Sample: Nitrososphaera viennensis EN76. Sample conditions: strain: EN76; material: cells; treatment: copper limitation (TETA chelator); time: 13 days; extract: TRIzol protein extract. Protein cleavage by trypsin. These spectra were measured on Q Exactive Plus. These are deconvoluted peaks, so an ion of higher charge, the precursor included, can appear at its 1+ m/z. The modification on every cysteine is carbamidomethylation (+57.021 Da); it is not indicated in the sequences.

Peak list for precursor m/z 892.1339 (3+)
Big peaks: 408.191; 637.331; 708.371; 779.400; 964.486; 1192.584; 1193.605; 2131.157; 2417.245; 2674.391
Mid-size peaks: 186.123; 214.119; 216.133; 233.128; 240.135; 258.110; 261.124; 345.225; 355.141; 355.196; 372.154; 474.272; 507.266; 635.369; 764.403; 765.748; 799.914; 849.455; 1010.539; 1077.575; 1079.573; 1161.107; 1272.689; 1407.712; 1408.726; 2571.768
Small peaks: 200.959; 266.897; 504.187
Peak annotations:
y3	345.225
y4	474.272
y5	637.331
y6	708.371
y7	779.400
y9	964.486
y10	1077.575
y11	1192.584
y13	1407.712
y21	2417.245
b3	355.196
b6	764.403
b2-H2O	240.135
b18-H2O^2	1010.539
parent	2674.391
int SK	216.133
int PY-CO	233.128
int PY	261.124
int PYF	408.191
y13 isotope	1408.726
What it could be:
* [Acetyl]-SKPYFVKFEVSKDLANAAYEAVR (confidence 98%)
Elemental formula: C124H188N30O36 | Mass error: -0.1 ppm | Share of listed intensity explained: 73% | From protein: Large ribosomal subunit protein eL8 (rpl7ae, A0A060HL12) | Residues: 2-24 | Taxon: Nitrososphaera viennensis | Residues whose order the peaks leave open: S1-K2, Y4-V6, K7-V10, S11-K12, A15-N16, A21-R23